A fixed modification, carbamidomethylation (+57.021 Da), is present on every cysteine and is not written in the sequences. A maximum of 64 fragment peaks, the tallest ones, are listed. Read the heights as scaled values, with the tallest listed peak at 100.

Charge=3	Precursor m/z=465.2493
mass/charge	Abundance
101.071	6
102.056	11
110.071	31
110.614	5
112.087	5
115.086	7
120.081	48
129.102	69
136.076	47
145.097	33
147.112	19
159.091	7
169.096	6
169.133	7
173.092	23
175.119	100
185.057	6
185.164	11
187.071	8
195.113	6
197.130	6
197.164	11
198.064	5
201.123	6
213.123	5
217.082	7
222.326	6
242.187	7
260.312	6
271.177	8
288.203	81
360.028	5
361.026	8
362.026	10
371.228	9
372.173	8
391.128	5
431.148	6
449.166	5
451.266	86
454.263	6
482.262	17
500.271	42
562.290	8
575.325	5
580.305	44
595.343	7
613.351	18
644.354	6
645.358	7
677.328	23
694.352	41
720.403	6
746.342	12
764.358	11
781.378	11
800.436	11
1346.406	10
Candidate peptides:
  KIEELSNEYIR: 0.99
PTMs: none
Calculated mass: 1392.7249 Da
Error: +0.8 ppm
Share of listed intensity explained: 56%
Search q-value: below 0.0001
Source protein: Alanine--tRNA ligase (ALA1, A0A2J8DPF8)
Location: 647-657
Order not shown by the fragments: K1-I2
Peak labels: 102.056: Imm-E; 112.087: Imm-R-NH3; 136.076: Imm-Y; 175.119: y1; 201.123: int(LS); 242.187: b2; 271.177: y2-NH3; 288.203: y2; 371.228: b3; 451.266: y3; 482.262: b4-H2O; 500.271: b4; 580.305: y4; 595.343: b5-H2O; 613.351: b5; 677.328: y5-NH3; 694.352: y5; 764.358: y6-NH3; 781.378: y6

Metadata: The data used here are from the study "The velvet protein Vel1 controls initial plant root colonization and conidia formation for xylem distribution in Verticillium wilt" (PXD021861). The specimen is from Verticillium dahliae JR2. Mycelium grown 72 h in potato dextrose medium; lysate GFP-Trap pull-down, glycine elution, chloroform-methanol precipitation, RapiGest, trypsin digestion, StageTip cleanup; nanoLC on PepMap C18 50 cm column, Q Exactive HF, HCD, label-free quantification. Sample conditions: strain: JR2; material: mycelium; medium: potato dextrose medium; time: 72 h growth; extract: GFP-Trap affinity pull-down. Digestion: trypsin. Acquisition instrument: Q Exactive HF. Note that fragments of known charge are reported as if singly charged.